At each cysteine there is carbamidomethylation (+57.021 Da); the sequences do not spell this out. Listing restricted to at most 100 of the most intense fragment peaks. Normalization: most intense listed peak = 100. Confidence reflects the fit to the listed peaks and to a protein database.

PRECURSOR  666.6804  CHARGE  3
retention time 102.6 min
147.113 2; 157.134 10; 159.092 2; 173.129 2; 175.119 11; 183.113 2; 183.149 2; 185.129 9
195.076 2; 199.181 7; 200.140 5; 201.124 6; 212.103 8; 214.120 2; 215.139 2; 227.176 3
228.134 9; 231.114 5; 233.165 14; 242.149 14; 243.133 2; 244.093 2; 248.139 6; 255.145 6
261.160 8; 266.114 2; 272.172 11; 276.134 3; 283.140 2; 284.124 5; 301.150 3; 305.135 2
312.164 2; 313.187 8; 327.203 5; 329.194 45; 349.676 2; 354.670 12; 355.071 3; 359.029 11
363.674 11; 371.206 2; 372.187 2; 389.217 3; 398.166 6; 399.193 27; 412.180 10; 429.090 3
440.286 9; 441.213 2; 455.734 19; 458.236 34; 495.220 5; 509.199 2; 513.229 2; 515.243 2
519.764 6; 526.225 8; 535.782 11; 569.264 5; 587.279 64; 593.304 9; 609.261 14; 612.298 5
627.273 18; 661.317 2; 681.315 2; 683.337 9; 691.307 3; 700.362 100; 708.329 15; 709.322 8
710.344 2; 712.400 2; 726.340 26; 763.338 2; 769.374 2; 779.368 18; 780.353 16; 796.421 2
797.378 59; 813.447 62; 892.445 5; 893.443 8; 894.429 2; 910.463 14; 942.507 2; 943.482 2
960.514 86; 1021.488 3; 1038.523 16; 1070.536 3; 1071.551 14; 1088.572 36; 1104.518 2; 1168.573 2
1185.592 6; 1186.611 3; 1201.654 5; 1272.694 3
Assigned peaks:
175.119,y1 +R
272.172,y2 +P
329.194,y3 +G
458.236,y4 +E
587.279,y5 +E
700.362,y6 +L
813.447,y7 +L
960.514,y8 +F
1088.572,y9 +Q
1201.654,y10 +I
1272.694,y11 +A
212.103,b2 +NP
283.140,b3 +A
398.166,b4 +D
526.225,b5 +Q
627.273,b6 +T
726.340,b7 +V
797.378,b8 +A
910.463,b9 +I
1038.523,b10 +Q
1185.592,b11 +F
312.164,y3-17
441.213,y4-17
569.264,y5-18
683.337,y6-17
796.421,y7-17
943.482,y8-17
1071.551,y9-17
535.782,y9-18^2
195.076,b2-17
266.114,b3-17
509.199,b5-17
609.261,b6-18
708.329,b7-18
709.322,b7-17
779.368,b8-18
780.353,b8-17
892.445,b9-18
893.443,b9-17
1021.488,b10-17
1168.573,b11-17
255.145,a3
157.134,int. AI-28
173.129,int. TV-28
183.113,int. TV-18
185.129,int. AI
199.181,int. LL-28
201.124,int. TV
215.139,int. LE-28
227.176,int. LL
233.165,int. FL-28
242.149,int. IQ
243.133,int. LE
244.093,int. DQ
248.139,int. QF-28
261.160,int. FL
276.134,int. QF
284.124,int. PAD
313.187,int. AIQ
389.217,int. IQF
412.180,int. PADQ
513.229,int. PADQT
612.298,int. PADQTV
Call: NPADQTVAIQFLLEEGPR [fairly confident]
Formula: C88H140N24O29
Theoretical neutral mass: 1997.0218 Da
Intensity explained: 83%
Protein match: Outer membrane protein assembly factor BamA (bamA, A0ABX6EGE8)
Order taken from the database: N1-P2

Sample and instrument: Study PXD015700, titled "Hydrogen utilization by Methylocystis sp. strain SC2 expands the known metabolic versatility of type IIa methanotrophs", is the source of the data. Species of origin: Methylocystis hydrogenophila. Recorded for this sample: strain: SC2; material: cells. Proteins were digested with trypsin. Data were collected on Q Exactive.